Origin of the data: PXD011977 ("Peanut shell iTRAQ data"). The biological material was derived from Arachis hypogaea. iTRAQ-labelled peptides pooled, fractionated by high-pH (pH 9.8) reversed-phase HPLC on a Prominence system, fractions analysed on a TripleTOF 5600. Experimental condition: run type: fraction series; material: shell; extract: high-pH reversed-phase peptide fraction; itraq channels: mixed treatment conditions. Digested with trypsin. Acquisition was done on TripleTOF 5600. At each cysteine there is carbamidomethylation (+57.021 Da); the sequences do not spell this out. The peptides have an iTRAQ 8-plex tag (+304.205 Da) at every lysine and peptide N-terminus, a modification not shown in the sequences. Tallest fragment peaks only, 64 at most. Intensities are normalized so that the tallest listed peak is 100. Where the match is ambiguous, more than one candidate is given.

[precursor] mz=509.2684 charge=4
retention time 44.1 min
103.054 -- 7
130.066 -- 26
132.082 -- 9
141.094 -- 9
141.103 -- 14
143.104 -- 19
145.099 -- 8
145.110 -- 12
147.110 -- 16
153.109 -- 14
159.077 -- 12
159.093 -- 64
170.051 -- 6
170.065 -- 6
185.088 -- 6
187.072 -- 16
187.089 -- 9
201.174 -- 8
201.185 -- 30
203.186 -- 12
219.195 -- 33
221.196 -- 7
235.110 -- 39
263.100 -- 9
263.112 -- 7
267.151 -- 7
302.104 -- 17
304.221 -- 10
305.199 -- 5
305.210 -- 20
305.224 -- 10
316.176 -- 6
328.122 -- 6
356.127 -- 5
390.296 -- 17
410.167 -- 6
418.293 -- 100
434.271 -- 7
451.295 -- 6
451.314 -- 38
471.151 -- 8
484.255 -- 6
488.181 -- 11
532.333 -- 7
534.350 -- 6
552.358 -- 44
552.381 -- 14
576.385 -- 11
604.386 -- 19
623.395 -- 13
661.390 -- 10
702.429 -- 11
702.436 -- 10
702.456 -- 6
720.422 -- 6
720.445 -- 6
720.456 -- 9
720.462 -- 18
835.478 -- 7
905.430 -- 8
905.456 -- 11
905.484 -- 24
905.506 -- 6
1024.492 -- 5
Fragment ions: 418.293 b1, 159.093 immonium W, 552.358 y2, 451.314 y1, 305.210 whole tag, 390.296 a1, 623.395 y3, 905.456 b5, 576.385 a2, 702.436 y4-H2O, 661.390 b3, 720.456 y4, 835.478 y5, 534.350 y2-H2O, 410.167 int N[+0.9840]FF
Ranking:
1. LWGEN[+0.9840]FFDPATK - 95%
PTMs: deamidation on N5
Calculated mass: 2033.0720 Da
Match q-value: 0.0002